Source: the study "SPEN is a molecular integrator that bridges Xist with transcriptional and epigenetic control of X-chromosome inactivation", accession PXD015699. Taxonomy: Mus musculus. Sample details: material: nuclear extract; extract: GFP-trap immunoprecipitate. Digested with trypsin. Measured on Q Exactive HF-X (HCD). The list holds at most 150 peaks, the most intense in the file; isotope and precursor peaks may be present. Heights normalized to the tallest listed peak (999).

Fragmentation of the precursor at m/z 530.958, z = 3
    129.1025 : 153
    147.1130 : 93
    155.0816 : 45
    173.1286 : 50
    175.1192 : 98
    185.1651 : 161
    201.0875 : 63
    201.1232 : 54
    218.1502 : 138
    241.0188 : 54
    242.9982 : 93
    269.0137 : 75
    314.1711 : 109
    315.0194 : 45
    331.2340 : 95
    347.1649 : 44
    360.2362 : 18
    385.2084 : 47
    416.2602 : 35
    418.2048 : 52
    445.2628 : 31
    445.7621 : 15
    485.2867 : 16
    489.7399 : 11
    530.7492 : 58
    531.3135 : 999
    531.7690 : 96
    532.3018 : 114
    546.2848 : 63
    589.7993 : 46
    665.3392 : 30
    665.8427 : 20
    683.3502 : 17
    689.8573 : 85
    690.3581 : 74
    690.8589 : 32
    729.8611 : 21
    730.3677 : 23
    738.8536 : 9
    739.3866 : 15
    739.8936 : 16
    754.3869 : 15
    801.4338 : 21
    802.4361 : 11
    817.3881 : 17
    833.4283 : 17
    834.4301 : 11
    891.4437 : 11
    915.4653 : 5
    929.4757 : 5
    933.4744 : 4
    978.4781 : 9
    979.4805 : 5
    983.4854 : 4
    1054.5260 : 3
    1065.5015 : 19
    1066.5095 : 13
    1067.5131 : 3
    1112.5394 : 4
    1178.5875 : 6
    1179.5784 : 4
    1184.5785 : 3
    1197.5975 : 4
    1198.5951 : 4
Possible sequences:
  IVSLLSSHAHPSSQK (99%)
Modifications: none
Chemical formula: C69H115N21O22
Calculated monoisotopic mass: 1589.8526 Da
Explained intensity: 25%
Bonds covered: 10 of 14
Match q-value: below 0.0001
Measured neutral mass: 1589.852 Da
Order not fixed by the main ion series: S3-L4, P11-Q14
Assigned peaks: y1-H2O+ 129.1025; y1+ 147.1130; a2+ 185.1651; y9++ 489.7399; y5+ 546.2848; y11++ 589.7993; y6-H2O+ 665.3392; y6+ 683.3502; y13++ 689.8573; y13++ M+1 690.3581; y13++ M+2 690.8589; y14++ 739.3866; y14++ M+1 739.8936; y7+ 754.3869; y8+ 891.4437; y9+ 978.4781; y9+ M+1 979.4805; y10+ 1065.5015; y10+ M+1 1066.5095; y10+ M+2 1067.5131; y11+ 1178.5875